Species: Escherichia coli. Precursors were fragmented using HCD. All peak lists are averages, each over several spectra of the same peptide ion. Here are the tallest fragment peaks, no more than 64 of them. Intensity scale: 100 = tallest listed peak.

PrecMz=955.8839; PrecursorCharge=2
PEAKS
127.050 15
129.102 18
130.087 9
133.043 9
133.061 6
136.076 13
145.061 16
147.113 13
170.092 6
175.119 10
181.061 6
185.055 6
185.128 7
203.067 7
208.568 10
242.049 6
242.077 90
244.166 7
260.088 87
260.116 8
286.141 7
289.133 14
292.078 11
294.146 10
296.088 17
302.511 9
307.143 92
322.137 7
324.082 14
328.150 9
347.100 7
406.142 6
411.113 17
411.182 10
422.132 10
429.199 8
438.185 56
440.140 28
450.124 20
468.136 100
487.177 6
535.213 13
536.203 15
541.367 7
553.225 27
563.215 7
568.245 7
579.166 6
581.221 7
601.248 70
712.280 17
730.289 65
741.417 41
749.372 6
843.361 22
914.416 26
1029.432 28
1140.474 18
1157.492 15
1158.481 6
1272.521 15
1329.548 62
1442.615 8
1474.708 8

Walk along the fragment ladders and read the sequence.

Precursor: m/z 955.8839; charge: 2+; neutral mass: 1909.753 Da.

From a start of water plus a proton (19.018), the y ions read from the C-terminal end:
y1 147.113: +128.095 = K
y ion 307.143: +160.030 = a mass that would fit C + G
y ion 438.185: +131.042 = M
y ion 601.248: +163.063 = Y
y ion 730.289: +129.041 = E
y ion 843.361: +113.072 = L/I
y ion 914.416: +71.055 = A
y ion 1029.432: +115.016 = D
y ion 1157.492: +128.060 = Q
y ion 1272.521: +115.029 = D
y ion 1329.548: +57.027 = G
y ion 1442.615: +113.067 = L/I
From: last y ion; to: whole peptide (MH+); difference: 468.15 = residues not identified by this step

That gives [468.15]LGDQDALEYM[160.030]K; these steps do not settle the rest. L is written for L/I.

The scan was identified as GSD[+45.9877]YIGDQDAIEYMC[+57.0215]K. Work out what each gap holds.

468.15 Da is GSD[+45.9877]Y, whose residues add up to 468.131.
160.030 Da is C[+57.0215], whose residues add up to 160.031.
The whole peptide comes to 1909.753 Da, against 1909.753 measured.

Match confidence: 99%
Interpreted peaks: y2 at 307.143, y4 at 601.248, y5 at 730.289, y11 at 1329.548, y3 at 438.185, y8 at 1029.432, y7 at 914.416, y6 at 843.361, y1-18 at 129.102, y9-17 at 1140.474, y5-18 at 712.280, b2 at 145.061, y10 at 1272.521, b2-18 at 127.050, y9 at 1157.492, y2-18 at 289.133, y1 at 147.113, imm(Y) at 136.076, int. MC[+57.0215] at 292.078, y1-17 at 130.087, imm(C(cam)) at 133.043, y12 at 1442.615, int. DAIE at 429.199, int. IGD at 286.141, int. AI at 185.128, y9 isotope at 1158.481